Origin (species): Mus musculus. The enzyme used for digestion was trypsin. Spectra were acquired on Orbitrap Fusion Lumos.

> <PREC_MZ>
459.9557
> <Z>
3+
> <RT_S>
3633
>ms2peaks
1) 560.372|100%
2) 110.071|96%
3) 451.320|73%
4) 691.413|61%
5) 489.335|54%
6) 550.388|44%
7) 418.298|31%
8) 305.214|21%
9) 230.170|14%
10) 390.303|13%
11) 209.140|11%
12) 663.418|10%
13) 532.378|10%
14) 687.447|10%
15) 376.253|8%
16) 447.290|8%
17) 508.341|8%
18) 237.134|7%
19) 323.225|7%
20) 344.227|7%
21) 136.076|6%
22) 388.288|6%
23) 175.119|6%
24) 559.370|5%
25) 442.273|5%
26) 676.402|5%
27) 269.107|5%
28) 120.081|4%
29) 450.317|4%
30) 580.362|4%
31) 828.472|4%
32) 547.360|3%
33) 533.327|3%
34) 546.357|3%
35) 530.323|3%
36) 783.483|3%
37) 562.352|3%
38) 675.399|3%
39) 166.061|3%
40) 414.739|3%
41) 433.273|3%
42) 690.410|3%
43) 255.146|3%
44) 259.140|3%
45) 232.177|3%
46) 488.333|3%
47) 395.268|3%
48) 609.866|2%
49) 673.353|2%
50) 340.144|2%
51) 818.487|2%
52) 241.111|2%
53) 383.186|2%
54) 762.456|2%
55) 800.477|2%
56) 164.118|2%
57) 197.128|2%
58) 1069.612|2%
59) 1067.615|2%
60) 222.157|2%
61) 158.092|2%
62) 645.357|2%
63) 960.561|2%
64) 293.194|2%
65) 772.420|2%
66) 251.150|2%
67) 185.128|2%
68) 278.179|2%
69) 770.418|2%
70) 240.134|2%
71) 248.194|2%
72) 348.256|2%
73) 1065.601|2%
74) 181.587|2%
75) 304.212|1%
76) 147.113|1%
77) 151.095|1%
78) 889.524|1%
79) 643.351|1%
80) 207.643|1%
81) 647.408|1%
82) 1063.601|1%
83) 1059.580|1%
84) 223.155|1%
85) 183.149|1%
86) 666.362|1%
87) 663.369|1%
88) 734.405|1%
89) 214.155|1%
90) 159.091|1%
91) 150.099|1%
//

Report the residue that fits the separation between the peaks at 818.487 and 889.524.
Gap: 71.037 | Match: alanine (A) | Residue mass: 71.037

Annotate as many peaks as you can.
  451.32 y_1 +K[TMTpro]
  550.39 y_2 +V
  687.45 y_3 +H
  344.23 y_3++
  818.49 y_4 +M
  889.52 y_5 +A
  960.56 y_6 +A
  418.30 b_1 +[TMTpro]-I
  489.34 b_2 +A
  560.37 b_3 +A
  691.41 b_4 +M
  828.47 b_5 +H
  414.74 b_5++
  800.48 y_4-H2O
  390.30 a_1
  532.38 a_3
  663.42 a_4
  209.14 internal-HV-CO
  237.13 internal-HV
  241.11 internal-MH-CO
  269.11 internal-MH
  340.14 internal-AMH
  110.07 immonium H
  305.21 whole tag

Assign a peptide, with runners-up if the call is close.
1) [TMTpro]-IAAMHVK[TMTpro] (secure, 99%)

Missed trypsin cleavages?
Missed cleavages: none.

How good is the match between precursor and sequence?
Taking 459.9559 as the calculated m/z, the error equals -0.5 ppm.

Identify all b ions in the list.
b1, b2, b3, b4 and b5.